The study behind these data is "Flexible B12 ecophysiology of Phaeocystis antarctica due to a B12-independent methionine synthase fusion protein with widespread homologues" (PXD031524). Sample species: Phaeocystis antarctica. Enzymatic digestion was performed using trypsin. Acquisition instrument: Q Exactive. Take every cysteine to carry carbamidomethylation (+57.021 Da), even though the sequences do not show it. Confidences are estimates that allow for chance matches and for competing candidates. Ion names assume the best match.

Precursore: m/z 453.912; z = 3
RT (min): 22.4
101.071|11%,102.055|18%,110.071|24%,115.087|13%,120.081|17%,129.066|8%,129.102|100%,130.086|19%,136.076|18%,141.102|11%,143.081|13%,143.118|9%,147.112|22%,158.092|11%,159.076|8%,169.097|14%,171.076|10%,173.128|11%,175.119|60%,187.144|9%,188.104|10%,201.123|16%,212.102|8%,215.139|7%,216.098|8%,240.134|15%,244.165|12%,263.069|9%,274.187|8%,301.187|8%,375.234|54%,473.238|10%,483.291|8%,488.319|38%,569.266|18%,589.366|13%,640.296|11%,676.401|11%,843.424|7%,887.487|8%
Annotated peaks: 102.055 [imm E], 158.092 [y(1)-NH3], 175.119 [y(1)], 188.104 [a(2)], 216.098 [b(2)], 274.187 [y(2)], 375.234 [y(3)], 473.238 [b(4)], 488.319 [y(4)], 589.366 [y(5)], 676.401 [y(6)], 887.487 [y(8)]
Shortlist:
* NTKEPNSTITVR 0.99
Modified residues: none; Formula: C56H98N18O21; Calculated mass: 1358.7154 Da; Matched intensity: 36%; Backbone bonds with an ion: 8 of 11; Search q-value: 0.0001; Organism: Phaeocystis antarctica; Order taken from the database: N1-T2, K3-E4, P5-N6